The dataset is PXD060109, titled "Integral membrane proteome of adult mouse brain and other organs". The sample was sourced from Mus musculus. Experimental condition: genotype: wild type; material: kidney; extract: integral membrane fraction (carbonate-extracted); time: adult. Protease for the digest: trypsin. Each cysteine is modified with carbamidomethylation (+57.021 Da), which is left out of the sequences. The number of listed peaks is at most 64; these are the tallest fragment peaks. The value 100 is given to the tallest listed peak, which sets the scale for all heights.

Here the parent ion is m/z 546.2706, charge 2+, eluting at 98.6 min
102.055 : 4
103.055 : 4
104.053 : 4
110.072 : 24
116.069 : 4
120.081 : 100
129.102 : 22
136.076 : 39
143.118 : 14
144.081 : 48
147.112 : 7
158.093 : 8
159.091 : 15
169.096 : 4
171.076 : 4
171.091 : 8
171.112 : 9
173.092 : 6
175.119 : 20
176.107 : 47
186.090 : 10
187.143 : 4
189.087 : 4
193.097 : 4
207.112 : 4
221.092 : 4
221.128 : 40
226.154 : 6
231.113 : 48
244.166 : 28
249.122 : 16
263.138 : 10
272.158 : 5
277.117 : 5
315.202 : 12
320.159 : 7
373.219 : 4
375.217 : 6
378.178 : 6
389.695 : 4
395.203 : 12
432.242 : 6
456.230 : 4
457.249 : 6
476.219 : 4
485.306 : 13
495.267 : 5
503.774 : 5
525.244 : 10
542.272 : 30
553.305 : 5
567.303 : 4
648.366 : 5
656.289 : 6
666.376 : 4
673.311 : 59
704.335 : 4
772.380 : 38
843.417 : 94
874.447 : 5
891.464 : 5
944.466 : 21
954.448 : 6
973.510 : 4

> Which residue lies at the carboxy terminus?
Arginine [R].

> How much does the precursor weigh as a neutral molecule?
1090.527 Da, where the mass equals 2 times (m/z − 1.00728).

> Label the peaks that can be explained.
175.119 = y1; 395.203 = y3; 542.272 = y4; 673.311 = y5; 772.380 = y6; 843.417 = y7; 944.466 = y8; 249.122 = b2; 320.159 = b3; 158.093 = y1-NH3; 378.178 = y3-NH3; 525.244 = y4-NH3; 656.289 = y5-NH3; 231.113 = b2-H2O; 221.128 = a2; 143.118 = int(AV-CO); 171.112 = int(AV); 173.092 = int(TA); 193.097 = int(GY-CO); 221.092 = int(GY); 272.158 = int(TAV); 104.053 = imm M; 120.081 = imm F; 136.076 = imm Y

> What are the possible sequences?
1) FTAVMFGYR, 0.99

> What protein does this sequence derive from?
Phospholipase ABHD3 (Abhd3, Q91ZH7), residues 308 to 316.

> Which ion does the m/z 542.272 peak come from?
The ion y4 accounts for m/z 542.272: the last 4 residues (FGYR), charge 1+.

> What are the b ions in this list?
b2 and b3.